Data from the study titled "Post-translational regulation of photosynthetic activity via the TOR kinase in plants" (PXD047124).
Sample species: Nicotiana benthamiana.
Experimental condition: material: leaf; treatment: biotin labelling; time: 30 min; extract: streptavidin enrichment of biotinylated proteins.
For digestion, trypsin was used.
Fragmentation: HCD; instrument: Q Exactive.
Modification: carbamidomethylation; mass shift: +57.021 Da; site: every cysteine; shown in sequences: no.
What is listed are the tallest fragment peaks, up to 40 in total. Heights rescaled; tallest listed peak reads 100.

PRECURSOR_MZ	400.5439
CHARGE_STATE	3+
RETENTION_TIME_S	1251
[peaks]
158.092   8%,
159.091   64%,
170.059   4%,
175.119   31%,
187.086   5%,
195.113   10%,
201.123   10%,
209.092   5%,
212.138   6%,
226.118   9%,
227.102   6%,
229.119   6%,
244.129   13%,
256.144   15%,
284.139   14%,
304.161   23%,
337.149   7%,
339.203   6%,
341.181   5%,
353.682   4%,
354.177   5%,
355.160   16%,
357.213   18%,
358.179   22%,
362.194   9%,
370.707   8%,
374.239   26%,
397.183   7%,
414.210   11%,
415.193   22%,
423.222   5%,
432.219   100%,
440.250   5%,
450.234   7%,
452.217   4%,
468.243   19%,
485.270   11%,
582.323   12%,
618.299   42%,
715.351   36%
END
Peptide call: KDIQPWQER
Confidence: almost certain
Modifications: none; Elemental formula: C53H82N16O16; Monoisotopic mass: 1198.6095 Da; Precursor error: +0.3 ppm; Share of listed intensity explained: 78%; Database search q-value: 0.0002; Measured neutral mass: 1198.610 Da
Fragment matches: 158.09 (y1-17) | 159.09 (immonium W) | 175.12 (y1) | 201.12 (internal DI-28) | 226.12 (b2-18) | 227.10 (b2-17) | 229.12 (internal DI) | 244.13 (b2) | 256.14 (internal PW-28) | 284.14 (internal PW) | 304.16 (y2) | 339.20 (b3-18) | 357.21 (b3) | 358.18 (y5(2+)) | 414.21 (y3-18) | 415.19 (y3-17) | 432.22 (y3) | 468.24 (b4-17) | 485.27 (b4) | 582.32 (b5) | 618.30 (y4) | 715.35 (y5)